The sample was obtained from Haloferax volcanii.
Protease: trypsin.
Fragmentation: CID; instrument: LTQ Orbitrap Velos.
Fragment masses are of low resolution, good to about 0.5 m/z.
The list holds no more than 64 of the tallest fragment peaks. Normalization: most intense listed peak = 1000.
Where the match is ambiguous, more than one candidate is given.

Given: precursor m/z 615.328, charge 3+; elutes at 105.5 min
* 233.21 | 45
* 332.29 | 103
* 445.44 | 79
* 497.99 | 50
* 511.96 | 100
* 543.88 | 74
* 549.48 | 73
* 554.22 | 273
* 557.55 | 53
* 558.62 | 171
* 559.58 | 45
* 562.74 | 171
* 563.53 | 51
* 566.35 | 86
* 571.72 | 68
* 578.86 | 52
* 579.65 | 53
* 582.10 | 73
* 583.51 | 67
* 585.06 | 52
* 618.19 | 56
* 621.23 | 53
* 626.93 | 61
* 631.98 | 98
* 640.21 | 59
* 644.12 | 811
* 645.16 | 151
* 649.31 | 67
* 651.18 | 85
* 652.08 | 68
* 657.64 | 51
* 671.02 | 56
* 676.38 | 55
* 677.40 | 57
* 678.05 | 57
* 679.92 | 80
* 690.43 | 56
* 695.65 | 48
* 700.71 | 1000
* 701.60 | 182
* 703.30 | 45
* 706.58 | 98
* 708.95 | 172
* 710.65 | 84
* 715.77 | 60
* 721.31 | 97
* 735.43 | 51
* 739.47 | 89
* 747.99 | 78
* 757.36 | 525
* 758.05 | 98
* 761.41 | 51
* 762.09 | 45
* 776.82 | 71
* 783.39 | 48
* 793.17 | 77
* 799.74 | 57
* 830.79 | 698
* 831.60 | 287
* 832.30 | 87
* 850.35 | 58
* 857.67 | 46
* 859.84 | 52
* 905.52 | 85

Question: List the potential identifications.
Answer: ALFILYENDLASYRR
Certainty: 0.99

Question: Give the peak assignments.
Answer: y11^2 (700.71), y10^2 (644.12), y13^2 (830.79), y12^2 or b13^2 (757.36), b5 (558.62), y9^2 (562.74), b3 (332.29), b6 (721.31), b4 (445.44), y8^2 (497.99), b5 iso1 (559.58)

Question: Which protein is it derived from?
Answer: Transcription factor E (tfe, A0A558G7A0), residues 55 to 69.

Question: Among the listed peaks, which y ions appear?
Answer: y8, y9, y10, y11 and y13.

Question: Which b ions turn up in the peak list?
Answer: b3, b4, b5 and b6.